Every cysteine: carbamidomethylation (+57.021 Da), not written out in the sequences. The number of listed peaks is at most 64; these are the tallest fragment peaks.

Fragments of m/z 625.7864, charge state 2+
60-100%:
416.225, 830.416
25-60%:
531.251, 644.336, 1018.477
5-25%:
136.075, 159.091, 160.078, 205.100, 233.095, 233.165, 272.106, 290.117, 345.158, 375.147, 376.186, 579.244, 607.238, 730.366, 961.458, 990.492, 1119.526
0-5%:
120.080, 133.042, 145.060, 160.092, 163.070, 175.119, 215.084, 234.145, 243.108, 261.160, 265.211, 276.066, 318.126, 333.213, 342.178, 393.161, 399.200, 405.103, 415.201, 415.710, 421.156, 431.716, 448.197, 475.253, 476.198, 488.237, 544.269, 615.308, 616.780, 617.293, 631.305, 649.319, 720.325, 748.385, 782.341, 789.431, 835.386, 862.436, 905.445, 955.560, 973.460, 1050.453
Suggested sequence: MTGMWLDPSGR
Estimated confidence: 99%
Runners-up: nothing close
Molecular formula: C53H83N15O16S2 | Error: -0.1 ppm | Cleavages seen: 8 of 10 | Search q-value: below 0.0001 | Protein match: Prolyl tripeptidyl peptidase (ptpA2, A0A0D8FVB9) | Protein positions: 180-190 | Precursor neutral mass: 1249.558 Da
Peak identities: 145.06 [internal SG]; 159.09 [immonium W]; 175.12 [y1]; 205.10 [a2]; 215.08 [b2-H2O]; 233.10 [b2]; 272.11 [b3-H2O]; 290.12 [b3]; 318.13 [internal MW]; 375.15 [internal GMW]; 393.16 [a4]; 399.20 [y4-NH3]; 415.20 [internal WLD]; 415.71 [y7^2+]; 416.23 [y4]; 421.16 [b4]; 476.20 [internal TGMW]; 531.25 [y5]; 579.24 [a5]; 607.24 [b5]; 616.78 [parent-H2O^2+]; 644.34 [y6]; 720.33 [b6]; 830.42 [y7]; 961.46 [y8]; 1018.48 [y9]; 1119.53 [y10]

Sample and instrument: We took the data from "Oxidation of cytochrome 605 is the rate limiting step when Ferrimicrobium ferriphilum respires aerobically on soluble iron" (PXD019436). Sample species: Ferrimicrobium acidiphilum DSM 19497. The sample: strain: DSM 19497; material: cells. Proteins were proteolysed with trypsin. The measurements used Orbitrap Fusion as the mass spectrometer and HCD for fragmentation.